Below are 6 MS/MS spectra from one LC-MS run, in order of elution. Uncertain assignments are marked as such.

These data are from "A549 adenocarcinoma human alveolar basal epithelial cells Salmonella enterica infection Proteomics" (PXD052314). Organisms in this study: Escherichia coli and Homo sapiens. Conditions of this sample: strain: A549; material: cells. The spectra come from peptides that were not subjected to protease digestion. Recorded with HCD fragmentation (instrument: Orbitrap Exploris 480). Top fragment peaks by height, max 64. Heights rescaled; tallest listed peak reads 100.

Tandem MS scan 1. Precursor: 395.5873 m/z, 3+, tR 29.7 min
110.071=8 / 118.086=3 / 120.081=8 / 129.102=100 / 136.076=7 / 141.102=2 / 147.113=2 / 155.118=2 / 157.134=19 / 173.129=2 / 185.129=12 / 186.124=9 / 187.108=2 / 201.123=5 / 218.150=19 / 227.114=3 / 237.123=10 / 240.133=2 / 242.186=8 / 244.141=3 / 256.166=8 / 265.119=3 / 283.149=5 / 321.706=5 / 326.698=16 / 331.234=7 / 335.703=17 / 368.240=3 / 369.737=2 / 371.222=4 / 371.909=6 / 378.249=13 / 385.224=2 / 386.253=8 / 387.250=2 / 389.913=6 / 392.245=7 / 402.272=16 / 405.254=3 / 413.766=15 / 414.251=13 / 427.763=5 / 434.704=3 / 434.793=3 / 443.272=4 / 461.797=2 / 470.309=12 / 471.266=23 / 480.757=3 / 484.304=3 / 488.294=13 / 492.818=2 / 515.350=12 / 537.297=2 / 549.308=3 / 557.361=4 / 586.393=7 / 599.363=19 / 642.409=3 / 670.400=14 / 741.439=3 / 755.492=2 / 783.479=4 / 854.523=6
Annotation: 218.150 [y2] | 331.234 [y3] | 402.272 [y4] | 515.350 [y5] | 586.393 [y6] | 386.253 [y8^2+] | 244.141 [b2] | 414.251 [b4] | 471.266 [b5] | 599.363 [b6] | 670.400 [b7] | 335.703 [b7^2+] | 783.479 [b8] | 392.245 [b8^2+] | 854.523 [b9] | 427.763 [b9^2+] | 484.304 [b10^2+] | 201.123 [y2-17] | 227.114 [b2-17] | 283.149 [b3-18] | 326.698 [b7-18^2+] | 443.272 [a5] | 642.409 [a7] | 755.492 [a8] | 389.913 [prec-17^3+] | 157.134 [internal AI-28] | 185.129 [internal AI] | 186.124 [internal GK] | 242.186 [internal LK] | 256.166 [internal AIA]
Interpretation: SRGIGKAIALKA (confident, 99%)
Modifications: none
Intensity explained: 53%
Protein: Hydroxysteroid dehydrogenase-like protein 2 (HSDL2, Q6YN16)
Measured neutral mass: 1183.740 Da

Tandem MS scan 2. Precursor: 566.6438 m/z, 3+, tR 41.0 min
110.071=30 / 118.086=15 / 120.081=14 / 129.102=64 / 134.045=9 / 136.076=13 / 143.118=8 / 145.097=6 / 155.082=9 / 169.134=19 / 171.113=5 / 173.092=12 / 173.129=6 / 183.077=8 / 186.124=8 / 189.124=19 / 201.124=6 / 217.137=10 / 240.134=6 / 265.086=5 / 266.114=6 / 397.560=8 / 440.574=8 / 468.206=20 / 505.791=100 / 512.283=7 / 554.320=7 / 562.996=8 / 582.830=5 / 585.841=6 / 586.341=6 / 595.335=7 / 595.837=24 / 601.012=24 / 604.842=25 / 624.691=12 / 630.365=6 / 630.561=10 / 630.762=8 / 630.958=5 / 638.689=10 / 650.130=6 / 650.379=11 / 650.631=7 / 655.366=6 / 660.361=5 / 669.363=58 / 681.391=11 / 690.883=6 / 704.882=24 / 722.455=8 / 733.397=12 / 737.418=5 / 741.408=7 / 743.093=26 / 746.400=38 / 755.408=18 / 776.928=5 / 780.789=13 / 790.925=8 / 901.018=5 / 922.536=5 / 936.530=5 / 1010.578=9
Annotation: 118.086 [y1] | 189.124 [y2] | 1010.578 [b9] | 505.791 [b9^2+] | 554.320 [b10^2+] | 604.842 [b11^2+] | 669.363 [b12^2+] | 704.882 [b13^2+] | 755.408 [b14^2+] | 790.925 [b15^2+] | 171.113 [y2-18] | 595.837 [b11-18^2+] | 660.361 [b12-18^2+] | 746.400 [b14-18^2+]
Interpretation: RRLAPITSDPTEATAV (probable, 90%)
Modifications: none
Intensity explained: 40%
Protein: Pyruvate kinase PKM (PKM, P14618)
Measured neutral mass: 1696.910 Da

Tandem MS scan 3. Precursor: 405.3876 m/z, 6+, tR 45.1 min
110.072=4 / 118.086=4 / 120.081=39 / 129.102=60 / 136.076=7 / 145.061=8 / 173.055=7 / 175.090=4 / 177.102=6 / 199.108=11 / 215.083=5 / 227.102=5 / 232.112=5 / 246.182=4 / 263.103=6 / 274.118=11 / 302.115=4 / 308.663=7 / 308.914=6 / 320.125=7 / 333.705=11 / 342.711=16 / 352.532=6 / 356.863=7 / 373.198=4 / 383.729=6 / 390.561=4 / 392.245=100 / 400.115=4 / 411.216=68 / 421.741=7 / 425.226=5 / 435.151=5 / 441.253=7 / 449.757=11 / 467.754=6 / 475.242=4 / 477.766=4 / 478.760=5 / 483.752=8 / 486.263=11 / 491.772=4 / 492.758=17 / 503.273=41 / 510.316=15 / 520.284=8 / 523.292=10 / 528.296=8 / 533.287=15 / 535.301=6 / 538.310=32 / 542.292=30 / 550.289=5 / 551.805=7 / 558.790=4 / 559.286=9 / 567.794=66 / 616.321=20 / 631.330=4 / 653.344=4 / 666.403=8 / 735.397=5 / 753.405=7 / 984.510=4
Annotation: 475.242 [y3] | 631.330 [y5] | 467.754 [y7^2+] | 503.273 [y8^2+] | 567.794 [y9^2+] | 616.321 [y10^2+] | 411.216 [y10^3+] | 491.772 [b8^2+] | 542.292 [b9^2+] | 558.790 [y9-18^2+] | 559.286 [y9-17^2+] | 533.287 [b9-18^2+] | 175.090 [a2] | 486.263 [prec^5+] | 110.072 [Imm-H] | 120.081 [Imm-F] | 136.076 [Imm-Y]
Interpretation: VCKKYRGFTIPEAFRGVHRY (probable, 90%)
Modifications: none
Intensity explained: 40%
Protein: Chloride intracellular channel protein 1 (CLIC1, O00299)
Measured neutral mass: 2426.282 Da

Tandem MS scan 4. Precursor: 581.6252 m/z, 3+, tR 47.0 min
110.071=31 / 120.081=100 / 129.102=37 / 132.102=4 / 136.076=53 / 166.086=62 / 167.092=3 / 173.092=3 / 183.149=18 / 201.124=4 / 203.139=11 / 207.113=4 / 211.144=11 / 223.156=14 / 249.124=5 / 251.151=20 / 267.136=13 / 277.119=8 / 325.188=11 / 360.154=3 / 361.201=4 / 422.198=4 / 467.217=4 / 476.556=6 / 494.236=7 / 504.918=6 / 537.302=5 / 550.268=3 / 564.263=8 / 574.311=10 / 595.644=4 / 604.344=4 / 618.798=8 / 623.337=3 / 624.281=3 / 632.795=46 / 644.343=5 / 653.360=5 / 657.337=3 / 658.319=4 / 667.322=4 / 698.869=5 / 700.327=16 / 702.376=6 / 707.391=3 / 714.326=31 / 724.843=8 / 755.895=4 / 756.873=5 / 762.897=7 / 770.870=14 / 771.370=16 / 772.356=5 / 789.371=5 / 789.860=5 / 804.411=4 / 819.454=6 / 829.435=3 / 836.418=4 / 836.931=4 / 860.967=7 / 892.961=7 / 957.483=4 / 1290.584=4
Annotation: 203.139 [y2] | 251.151 [b2] | 494.236 [b4] | 564.263 [b9^2+] | 632.795 [b10^2+] | 714.326 [b11^2+] | 770.870 [b12^2+] | 361.201 [b3-18] | 624.281 [b10-17^2+] | 223.156 [a2] | 110.071 [Imm-H] | 136.076 [Imm-Y] | 771.370 [b12^2+ M+1]
Interpretation: HLQDYDQARHYLLA (probable, 90%)
Modifications: none
Intensity explained: 35%
Protein: Tetratricopeptide repeat protein 9C (TTC9C, Q8N5M4)
Measured neutral mass: 1741.854 Da

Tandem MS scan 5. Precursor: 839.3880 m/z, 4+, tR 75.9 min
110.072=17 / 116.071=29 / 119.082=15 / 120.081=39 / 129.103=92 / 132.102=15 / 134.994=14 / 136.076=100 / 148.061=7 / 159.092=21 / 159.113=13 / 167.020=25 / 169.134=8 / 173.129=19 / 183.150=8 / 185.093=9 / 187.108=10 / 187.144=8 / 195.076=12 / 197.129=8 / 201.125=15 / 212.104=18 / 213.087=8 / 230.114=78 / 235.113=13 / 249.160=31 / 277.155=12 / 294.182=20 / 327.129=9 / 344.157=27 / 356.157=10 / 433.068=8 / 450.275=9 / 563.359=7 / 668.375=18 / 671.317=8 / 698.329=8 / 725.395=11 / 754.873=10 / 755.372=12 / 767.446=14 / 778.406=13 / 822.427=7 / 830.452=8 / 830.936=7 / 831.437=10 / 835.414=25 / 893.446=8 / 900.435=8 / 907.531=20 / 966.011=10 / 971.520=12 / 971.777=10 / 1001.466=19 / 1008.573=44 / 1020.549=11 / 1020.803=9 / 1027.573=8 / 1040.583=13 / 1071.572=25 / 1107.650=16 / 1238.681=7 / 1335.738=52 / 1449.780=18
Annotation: none made
Interpretation: no peptide assigned
Measured neutral mass: 3353.523 Da

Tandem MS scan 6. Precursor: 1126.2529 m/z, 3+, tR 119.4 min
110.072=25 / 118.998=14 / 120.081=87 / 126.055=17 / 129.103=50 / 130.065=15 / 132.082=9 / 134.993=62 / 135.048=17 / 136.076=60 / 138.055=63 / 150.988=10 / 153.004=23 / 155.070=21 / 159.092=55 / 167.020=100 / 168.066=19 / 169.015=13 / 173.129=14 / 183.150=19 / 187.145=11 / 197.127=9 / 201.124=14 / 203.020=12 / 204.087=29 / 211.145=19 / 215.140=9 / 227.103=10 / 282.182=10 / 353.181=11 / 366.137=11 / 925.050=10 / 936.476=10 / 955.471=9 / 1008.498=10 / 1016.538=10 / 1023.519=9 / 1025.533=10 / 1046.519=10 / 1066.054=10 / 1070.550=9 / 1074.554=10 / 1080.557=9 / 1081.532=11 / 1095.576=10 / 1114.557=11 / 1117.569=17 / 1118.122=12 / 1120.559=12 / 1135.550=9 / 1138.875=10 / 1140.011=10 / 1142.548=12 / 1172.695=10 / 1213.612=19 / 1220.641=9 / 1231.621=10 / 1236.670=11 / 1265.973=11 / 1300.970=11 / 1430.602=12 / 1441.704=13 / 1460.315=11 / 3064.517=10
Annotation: none made
Interpretation: no peptide assigned
Measured neutral mass: 3375.737 Da